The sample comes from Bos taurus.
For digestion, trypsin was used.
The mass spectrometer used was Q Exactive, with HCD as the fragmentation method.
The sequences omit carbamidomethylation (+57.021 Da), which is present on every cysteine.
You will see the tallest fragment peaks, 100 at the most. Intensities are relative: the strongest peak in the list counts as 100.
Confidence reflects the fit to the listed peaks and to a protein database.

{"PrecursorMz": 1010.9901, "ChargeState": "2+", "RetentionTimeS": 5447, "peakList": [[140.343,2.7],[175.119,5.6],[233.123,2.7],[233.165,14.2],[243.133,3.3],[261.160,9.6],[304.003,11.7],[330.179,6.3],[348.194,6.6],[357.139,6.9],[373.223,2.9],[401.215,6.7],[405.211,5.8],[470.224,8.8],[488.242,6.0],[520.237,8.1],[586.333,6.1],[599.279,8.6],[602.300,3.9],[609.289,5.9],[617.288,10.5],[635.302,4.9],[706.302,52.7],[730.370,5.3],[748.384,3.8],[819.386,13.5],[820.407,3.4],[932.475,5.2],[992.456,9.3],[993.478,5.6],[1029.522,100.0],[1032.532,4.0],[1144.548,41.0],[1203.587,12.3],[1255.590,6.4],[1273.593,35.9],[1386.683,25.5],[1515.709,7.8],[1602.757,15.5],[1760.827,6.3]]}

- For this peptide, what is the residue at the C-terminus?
  The residue is arginine (R).

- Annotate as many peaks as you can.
  y9 1029.522
y6 706.302
y10 1144.548
y11 1273.593
y12 1386.683
y14 1602.757
a2 233.165
y7 819.386
b6-18 617.288
b2 261.160
b9 992.456
y4 520.237
y13 1515.709
b4-18 401.215
b3 348.194
y11-18 1255.590
y16 1760.827
b3-18 330.179
b5-18 488.242
y3 405.211
y1 175.119
b7-18 730.370
y8 932.475
b6 635.302
b7 748.384
internal-EL 243.133

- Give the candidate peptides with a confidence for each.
  LFSASELEDPLIGEDTER
Conf.: 99%

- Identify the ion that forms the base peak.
  The identity of the m/z 1029.522 peak is y9: the last 9 residues (PLIGEDTER), charge 1+.

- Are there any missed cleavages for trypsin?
  Missed cleavages: none.

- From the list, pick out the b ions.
  b2, b3, b6, b7 and b9.